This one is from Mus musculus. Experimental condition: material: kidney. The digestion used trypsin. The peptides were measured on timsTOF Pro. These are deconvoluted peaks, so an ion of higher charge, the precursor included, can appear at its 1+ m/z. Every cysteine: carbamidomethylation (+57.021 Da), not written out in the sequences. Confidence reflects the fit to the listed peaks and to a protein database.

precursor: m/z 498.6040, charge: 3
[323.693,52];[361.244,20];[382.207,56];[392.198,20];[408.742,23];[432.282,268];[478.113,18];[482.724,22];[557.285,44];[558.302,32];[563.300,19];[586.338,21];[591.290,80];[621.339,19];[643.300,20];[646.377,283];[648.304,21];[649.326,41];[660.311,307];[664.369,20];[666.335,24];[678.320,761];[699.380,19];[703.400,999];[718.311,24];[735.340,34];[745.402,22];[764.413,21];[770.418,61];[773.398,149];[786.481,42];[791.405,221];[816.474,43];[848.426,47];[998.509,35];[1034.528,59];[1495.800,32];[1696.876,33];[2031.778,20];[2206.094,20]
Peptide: TRQEYLKDLAEK
Est. probability: 0.90
Modifications: none
Formula: C65H108N18O22
Share of listed intensity explained: 62%
Protein's organism: Mus musculus
Measured neutral mass: 1492.790 Da
Ion assignments: 703.400 y6, 408.742 y7^2, 678.320 b5, 791.405 b6, 1034.528 b8, 660.311 b5-18, 773.398 b6-18